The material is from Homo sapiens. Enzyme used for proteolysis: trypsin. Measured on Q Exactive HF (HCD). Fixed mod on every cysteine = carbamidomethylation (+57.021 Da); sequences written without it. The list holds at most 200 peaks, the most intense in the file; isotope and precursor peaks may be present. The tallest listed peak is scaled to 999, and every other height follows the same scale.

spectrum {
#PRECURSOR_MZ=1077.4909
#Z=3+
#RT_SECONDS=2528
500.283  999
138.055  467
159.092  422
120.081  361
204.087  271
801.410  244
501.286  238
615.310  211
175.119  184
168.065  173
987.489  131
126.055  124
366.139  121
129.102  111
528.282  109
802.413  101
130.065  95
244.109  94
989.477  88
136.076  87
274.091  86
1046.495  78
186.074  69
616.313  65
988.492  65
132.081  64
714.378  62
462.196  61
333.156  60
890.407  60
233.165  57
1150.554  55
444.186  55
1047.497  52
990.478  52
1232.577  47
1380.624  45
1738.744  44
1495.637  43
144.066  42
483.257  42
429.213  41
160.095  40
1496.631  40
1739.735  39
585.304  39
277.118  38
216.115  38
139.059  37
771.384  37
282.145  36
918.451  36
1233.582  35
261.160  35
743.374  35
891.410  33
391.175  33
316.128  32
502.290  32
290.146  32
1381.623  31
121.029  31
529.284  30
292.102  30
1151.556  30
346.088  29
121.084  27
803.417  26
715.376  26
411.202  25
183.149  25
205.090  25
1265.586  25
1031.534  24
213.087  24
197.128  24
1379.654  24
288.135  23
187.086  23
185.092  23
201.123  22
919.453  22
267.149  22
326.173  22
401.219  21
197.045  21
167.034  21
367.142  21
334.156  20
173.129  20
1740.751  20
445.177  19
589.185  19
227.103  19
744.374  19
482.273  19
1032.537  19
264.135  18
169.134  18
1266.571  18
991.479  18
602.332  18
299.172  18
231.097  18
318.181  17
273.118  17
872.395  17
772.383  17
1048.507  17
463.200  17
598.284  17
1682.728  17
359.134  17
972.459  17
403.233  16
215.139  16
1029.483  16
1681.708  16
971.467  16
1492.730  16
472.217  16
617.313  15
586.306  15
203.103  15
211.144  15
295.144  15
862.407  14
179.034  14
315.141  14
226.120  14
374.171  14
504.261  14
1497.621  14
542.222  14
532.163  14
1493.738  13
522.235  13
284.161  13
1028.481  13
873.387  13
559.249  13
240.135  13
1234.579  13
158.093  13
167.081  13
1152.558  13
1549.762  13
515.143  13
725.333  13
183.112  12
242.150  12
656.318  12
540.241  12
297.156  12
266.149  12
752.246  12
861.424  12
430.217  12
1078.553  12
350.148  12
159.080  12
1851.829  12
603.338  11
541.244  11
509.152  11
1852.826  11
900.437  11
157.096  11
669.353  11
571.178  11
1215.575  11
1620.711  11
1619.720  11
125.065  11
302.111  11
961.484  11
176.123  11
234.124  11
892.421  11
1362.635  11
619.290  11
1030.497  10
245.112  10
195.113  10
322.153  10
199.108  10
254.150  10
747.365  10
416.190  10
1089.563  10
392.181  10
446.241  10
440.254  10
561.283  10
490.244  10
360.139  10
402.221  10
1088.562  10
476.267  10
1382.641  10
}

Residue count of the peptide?
27 amino acid residues.

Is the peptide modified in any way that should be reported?
The answer is no.

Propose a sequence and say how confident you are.
QGFEPPSFVGWFLGWDDDYWSVDPLDR (secure)

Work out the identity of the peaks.
175.119 y1, 290.146 y2, 403.233 y3, 500.283 y4, 615.310 y5, 714.378 y6, 801.410 y7, 987.489 y8, 1150.554 y9, 1265.586 y10, 1495.637 y12, 1681.708 y13, 1738.744 y14, 1851.829 y15, 333.156 b3, 462.196 b4, 559.249 b5, 890.407 b8, 989.477 b9, 1046.495 b10, 1232.577 b11, 1379.654 b12, 1492.730 b13, 1549.762 b14, 273.118 y2-NH3, 482.273 y4-H2O, 483.257 y4-NH3, 598.284 y5-NH3, 316.128 b3-NH3, 444.186 b4-H2O, 445.177 b4-NH3, 542.222 b5-NH3, 725.333 b7-H2O, 872.395 b8-H2O, 873.387 b8-NH3, 971.467 b9-H2O, 1028.481 b10-H2O, 158.093 a2, 862.407 a8, 961.484 a9, 129.102 VG-CO internal, 157.096 VG internal, 167.081 PS-H2O internal, 183.149 PL-CO internal, 185.092 PS internal, 195.113 PP internal, 199.108 EP-CO internal, 211.144 PL internal, 213.087 DP internal, 216.115 GW-CO internal, 227.103 EP internal, 233.165 FL-CO internal, 244.109 GW internal, 261.160 FL internal, 264.135 PPS-H2O internal, 277.118 FE internal, 282.145 PPS internal, 318.181 FLG internal, 322.153 YW-CO internal, 326.173 DPL internal, 334.156 WF internal, 346.088 DDD internal, 350.148 YW internal, 359.134 GWD internal, 374.171 FEP internal, 391.175 GWF internal, 429.213 PPSF internal, 472.217 LGWD internal, 490.244 FVGW internal, 504.261 GWFL internal, 509.152 DDDY internal, 528.282 PPSFV internal, 585.304 PPSFVG internal, 120.081 imm(F), 136.076 imm(Y), 159.092 imm(W), 121.084 imm(F) iso1, 160.095 imm(W) iso1, 176.123 y1 iso1, 245.112 GW internal iso1, 392.181 GWF internal iso1, 430.217 PPSF internal iso1, 463.200 b4 iso1, 501.286 y4 iso1, 502.290 y4 iso2, 529.284 PPSFV internal iso1, 586.306 PPSFVG internal iso1, 616.313 y5 iso1, 617.313 y5 iso2, 715.376 y6 iso1, 802.413 y7 iso1, 803.417 y7 iso2, 891.410 b8 iso1, 892.421 b8 iso2, 988.492 y8 iso1, 990.478 b9 iso1, 991.479 b9 iso2, 1029.483 b10-H2O iso1, 1047.497 b10 iso1, 1048.507 b10 iso2, 1151.556 y9 iso1, 1152.558 y9 iso2, 1233.582 b11 iso1, 1234.579 b11 iso2, 1493.738 b13 iso1, 1496.631 y12 iso1, 1739.735 y14 iso1, 1740.751 y14 iso2, 1852.826 y15 iso1